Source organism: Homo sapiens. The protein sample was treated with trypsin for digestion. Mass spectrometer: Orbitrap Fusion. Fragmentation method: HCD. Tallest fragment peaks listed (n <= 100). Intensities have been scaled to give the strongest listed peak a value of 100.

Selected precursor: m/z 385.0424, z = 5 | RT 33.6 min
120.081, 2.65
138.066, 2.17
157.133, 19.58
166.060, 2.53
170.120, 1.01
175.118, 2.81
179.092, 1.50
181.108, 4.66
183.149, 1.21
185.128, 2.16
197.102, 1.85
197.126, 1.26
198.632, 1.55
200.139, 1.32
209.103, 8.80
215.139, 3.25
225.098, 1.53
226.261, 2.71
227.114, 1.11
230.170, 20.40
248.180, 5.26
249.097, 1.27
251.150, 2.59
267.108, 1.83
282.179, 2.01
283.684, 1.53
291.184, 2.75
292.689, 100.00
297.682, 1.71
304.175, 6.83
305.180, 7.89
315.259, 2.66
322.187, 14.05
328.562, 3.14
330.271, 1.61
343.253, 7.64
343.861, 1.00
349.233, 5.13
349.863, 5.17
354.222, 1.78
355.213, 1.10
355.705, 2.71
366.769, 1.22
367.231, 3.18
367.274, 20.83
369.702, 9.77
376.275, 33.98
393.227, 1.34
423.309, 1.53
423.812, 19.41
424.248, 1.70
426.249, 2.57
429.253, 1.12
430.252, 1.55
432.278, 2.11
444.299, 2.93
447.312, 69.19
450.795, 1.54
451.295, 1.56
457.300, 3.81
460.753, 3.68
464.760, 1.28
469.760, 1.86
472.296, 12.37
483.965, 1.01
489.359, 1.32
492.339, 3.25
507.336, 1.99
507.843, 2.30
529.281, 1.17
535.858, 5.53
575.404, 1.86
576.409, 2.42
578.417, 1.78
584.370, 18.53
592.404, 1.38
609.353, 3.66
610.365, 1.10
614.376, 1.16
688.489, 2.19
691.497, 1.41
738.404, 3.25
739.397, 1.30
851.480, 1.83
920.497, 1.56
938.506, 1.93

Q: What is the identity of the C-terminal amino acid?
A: K = lysine.

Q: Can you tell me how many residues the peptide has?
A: Number of residues: 10.

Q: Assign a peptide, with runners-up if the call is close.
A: (+229.16)-LEHEISHLK(+229.16)K(+229.16) (99%)

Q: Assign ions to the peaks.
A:
230.170: intact tag
305.180: b3 2+
315.259: a1
328.562: y4 3+
343.253: b1
367.274: y2 2+
369.702: b4 2+
376.275: y1
423.812: y3 2+
426.249: b5 2+
444.299: a2
460.753: b6-H2O 2+
469.760: b6 2+
472.296: b2
483.965: y8 3+
492.339: y4 2+
529.281: b7-H2O 2+
535.858: y5 2+
592.404: y6 2+
609.353: b3
738.404: b4
851.480: b5
920.497: b6-H2O
938.506: b6

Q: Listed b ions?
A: b1, b2, b3, b4, b5 and b6.

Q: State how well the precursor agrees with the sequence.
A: Error in ppm: -0.5 (calculated m/z 385.0426).

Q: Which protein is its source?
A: Nucleoprotein TPR (TPR, P12270), residues 844 to 853.

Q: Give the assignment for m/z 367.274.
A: m/z 367.274: y2 2+, the last 2 residues (KK), charge 2+.